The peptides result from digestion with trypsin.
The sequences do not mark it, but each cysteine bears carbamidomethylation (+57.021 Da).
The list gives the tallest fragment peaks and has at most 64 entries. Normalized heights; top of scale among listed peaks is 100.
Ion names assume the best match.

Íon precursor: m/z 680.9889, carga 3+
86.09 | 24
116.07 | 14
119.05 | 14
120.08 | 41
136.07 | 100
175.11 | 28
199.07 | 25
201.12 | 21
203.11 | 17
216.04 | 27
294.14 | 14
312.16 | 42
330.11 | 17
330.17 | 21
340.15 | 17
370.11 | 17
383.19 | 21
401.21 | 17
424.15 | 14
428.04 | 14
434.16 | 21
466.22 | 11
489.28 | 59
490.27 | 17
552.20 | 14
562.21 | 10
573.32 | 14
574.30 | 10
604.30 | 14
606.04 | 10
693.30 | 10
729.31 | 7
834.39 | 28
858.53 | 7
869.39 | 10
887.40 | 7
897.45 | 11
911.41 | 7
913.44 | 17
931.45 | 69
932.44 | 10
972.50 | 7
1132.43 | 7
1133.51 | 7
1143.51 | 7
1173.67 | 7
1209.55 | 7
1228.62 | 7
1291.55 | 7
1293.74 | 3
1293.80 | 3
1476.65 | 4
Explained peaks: y9 931.45, y5 489.28, b3-H2O 312.16, imm F 120.08, y1 175.11, y8 834.39, b2-H2O 199.07, internal-SL 201.12, b3 330.17, b4-H2O 383.19, internal-FGND 434.16, b4 401.21, y9-H2O 913.44, y6-NH3++ 294.14, y6 604.30, y9++ 466.22, y9 isotope 932.44, b12-NH3 1291.55, y11 1209.55
Proposed peptide: ESLAIFGNDYPTEDGTGVR
Conf.: 0.90
Modified residues: none
Elemental formula: C88H133N23O33
Monoisotopic mass: 2039.9436 Da
Explained intensity: 51%
Backbone bonds with an ion: 8 of 18
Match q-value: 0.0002
Residues the ladder does not order: E1-L3, I5-N8, D9-Y10, T12-E13, G15-V18